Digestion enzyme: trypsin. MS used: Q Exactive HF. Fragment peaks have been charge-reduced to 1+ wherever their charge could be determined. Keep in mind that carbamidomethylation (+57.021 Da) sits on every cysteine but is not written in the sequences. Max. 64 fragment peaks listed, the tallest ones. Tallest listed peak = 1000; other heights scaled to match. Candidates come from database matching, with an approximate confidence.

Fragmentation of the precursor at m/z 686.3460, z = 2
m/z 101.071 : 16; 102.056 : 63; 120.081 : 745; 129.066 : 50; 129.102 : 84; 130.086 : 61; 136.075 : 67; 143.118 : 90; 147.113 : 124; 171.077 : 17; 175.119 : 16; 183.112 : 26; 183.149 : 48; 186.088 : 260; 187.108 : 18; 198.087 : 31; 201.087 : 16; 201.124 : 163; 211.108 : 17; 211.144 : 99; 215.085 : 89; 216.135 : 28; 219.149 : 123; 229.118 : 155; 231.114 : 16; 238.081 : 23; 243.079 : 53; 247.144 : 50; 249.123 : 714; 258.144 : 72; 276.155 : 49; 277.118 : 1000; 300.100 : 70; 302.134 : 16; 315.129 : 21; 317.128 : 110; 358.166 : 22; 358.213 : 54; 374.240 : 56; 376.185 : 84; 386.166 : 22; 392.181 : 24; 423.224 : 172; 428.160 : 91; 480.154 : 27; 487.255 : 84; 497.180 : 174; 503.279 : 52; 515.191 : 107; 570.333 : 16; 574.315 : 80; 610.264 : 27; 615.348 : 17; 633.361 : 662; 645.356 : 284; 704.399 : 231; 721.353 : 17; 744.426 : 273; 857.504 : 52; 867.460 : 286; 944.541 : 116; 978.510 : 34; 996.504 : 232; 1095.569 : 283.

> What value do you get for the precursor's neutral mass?
It comes to 1370.677 Da, via (m/z − 1.00728) × 2.

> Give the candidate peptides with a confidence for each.
1) FEVEYAPLFEK, 0.99

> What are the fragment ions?
imm(E) = 102.056 | imm(F) = 120.081 | y1-H2O = 129.102 | y1-NH3 = 130.086 | imm(Y) = 136.075 | y1 = 147.113 | int PL-CO = 183.149 | int EV-CO = 201.124 | int EV-H2O = 211.108 | int PL = 211.144 | int EV = 229.118 | a2 = 249.123 | y2-H2O = 258.144 | y2 = 276.155 | b2 = 277.118 | int PLF = 358.213 | b3 = 376.185 | int VEY = 392.181 | y3 = 423.224 | int PLFE = 487.255 | y5-H2O = 615.348 | y5 = 633.361 | y6 = 704.399 | y7 = 867.460 | y8 = 996.504 | y9 = 1095.569

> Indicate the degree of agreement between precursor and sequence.
Using the theoretical m/z of 686.3452, one obtains an error of +1.2 ppm.

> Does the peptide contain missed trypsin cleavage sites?
Count: 0.